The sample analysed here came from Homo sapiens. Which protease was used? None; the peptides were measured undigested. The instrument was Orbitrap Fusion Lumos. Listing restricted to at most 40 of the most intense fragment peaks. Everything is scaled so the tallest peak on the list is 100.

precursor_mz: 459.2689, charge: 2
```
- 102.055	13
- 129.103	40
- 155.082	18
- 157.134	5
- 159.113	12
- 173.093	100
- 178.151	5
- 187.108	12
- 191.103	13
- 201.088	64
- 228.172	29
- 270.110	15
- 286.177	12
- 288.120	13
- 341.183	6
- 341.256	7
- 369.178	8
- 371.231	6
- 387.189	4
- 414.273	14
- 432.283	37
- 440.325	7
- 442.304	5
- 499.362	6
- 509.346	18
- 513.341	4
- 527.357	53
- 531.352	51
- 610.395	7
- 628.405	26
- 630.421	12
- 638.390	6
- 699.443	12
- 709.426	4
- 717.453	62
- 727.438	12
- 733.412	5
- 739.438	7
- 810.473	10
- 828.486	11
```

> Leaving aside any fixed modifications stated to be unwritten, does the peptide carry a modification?
No modification to report.

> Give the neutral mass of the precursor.
Applying (m/z − 1.00728) × 2 yields 916.523 Da.

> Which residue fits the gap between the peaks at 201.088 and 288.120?
Gap 87.032: serine (S), residue mass 87.032.

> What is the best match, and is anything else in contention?
AESVVKLTA (confidence 0.99)

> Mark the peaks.
imm E: 102.06
internal SV-CO: 159.11
a2: 173.09
internal SV: 187.11
y2: 191.10
b2: 201.09
internal VK: 228.17
b3-H2O: 270.11
y3-H2O: 286.18
b3: 288.12
internal VKL: 341.26
b4-H2O: 369.18
b4: 387.19
y4-H2O: 414.27
y4: 432.28
internal VVKL: 440.33
internal VKLT: 442.30
y5-H2O: 513.34
y5: 531.35
y6: 630.42
y7-H2O: 699.44
b7-H2O: 709.43
y7: 717.45
b7: 727.44
b8-H2O: 810.47
b8: 828.49

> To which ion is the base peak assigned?
For m/z 173.093, the assignment is a2: the first 2 residues (AE), charge 1+, minus CO.

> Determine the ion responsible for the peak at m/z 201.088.
m/z 201.088, ion b2, the first 2 residues (AE), charge 1+.

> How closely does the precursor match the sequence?
The m/z calculates to 459.2687, so the error is +0.3 ppm.